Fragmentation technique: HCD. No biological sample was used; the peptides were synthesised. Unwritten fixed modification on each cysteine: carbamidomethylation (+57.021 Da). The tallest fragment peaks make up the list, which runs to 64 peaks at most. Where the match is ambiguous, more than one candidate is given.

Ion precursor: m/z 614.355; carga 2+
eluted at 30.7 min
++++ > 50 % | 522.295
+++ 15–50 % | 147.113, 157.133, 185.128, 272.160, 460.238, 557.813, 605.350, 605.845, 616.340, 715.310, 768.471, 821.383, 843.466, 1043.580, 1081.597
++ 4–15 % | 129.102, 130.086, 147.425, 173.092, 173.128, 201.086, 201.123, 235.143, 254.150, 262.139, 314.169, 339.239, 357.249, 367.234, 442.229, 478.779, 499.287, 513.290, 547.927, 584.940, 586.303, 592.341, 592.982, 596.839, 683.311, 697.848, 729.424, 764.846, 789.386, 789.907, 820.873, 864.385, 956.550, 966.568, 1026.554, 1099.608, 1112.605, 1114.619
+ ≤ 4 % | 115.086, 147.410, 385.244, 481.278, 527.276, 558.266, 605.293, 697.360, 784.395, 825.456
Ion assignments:
  129.102 y(1)-H2O
  130.086 y(1)-NH3
  147.113 y(1)
  157.133 a(2)
  173.128 internal-SL-CO
  185.128 b(2)
  201.123 internal-SL
  254.150 b(3)-H2O
  262.139 y(2)
  272.160 b(3)
  357.249 a(4)
  367.234 b(4)-H2O
  385.244 b(4)
  442.229 y(4)-H2O
  460.238 y(4)
  478.779 y(8)(2+)
  481.278 b(5)-H2O
  499.287 b(5)
  513.290 y(9)-H2O(2+)
  522.295 y(9)(2+)
  557.813 y(10)(2+)
  605.350 p-H2O(2+)
  605.845 p-NH3(2+)
  616.340 y(5)
  729.424 y(6)
  768.471 b(7)
  825.456 y(7)-H2O
  843.466 y(7)
  956.550 y(8)
  966.568 b(9)
  1026.554 y(9)-NH3
  1043.580 y(9)
  1081.597 b(10)
  1114.619 y(10)
Candidate: LASLNLRPTDK
Assignment confidence: 99%
Modifications: none; Bond coverage: 9 of 10; Measured neutral mass: 1226.695 Da; Stretches of unproven order: P8-T9